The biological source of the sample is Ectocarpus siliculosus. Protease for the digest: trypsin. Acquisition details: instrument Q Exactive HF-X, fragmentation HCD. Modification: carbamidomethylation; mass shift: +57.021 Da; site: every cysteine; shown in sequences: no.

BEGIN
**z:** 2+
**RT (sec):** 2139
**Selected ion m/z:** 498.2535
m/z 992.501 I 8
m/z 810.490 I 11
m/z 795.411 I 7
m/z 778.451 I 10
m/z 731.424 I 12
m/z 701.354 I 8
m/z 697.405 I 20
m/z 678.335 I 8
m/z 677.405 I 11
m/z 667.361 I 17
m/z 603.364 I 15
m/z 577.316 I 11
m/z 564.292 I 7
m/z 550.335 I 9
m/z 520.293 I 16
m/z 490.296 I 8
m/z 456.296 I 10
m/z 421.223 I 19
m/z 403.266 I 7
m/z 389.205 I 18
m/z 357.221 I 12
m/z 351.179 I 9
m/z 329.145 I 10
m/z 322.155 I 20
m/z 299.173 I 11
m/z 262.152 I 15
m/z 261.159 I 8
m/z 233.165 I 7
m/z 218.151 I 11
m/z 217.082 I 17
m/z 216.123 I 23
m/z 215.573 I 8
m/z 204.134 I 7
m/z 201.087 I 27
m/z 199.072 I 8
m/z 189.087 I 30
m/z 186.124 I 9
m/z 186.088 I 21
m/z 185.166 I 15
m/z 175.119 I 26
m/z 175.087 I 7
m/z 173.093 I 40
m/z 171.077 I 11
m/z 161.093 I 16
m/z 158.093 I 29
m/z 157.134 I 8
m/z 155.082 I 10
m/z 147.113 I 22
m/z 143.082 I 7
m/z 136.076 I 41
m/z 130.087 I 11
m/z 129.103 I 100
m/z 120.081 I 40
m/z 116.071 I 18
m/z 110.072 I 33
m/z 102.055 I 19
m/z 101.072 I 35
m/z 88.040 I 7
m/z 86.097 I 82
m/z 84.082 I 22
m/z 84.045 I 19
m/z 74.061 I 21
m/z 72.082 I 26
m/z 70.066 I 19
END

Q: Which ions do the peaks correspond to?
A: 175.119: y1 | 322.155: y2 | 421.223: y3 | 520.293: y4 | 667.361: y5 | 201.087: b2 | 329.145: b3 | 158.093: y1-17 | 456.296: y4-64 | 603.364: y5-64 | 731.424: y6-64 | 173.093: a2 | 72.082: immonium V | 84.045: immonium E-18 | 101.072: immonium Q | 102.055: immonium E | 120.081: immonium F

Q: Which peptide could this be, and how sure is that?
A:
1. AEQFVVM[Oxidation]R (0.99)
Further peaks fit a co-eluting peptide: NALFFGKAK (2+), giving 147.113: y1 | 186.088: b2 | 218.151: y2 | 299.173: b3 | 403.266: y4 | 550.335: y5 | 697.405: y6 | 810.490: y7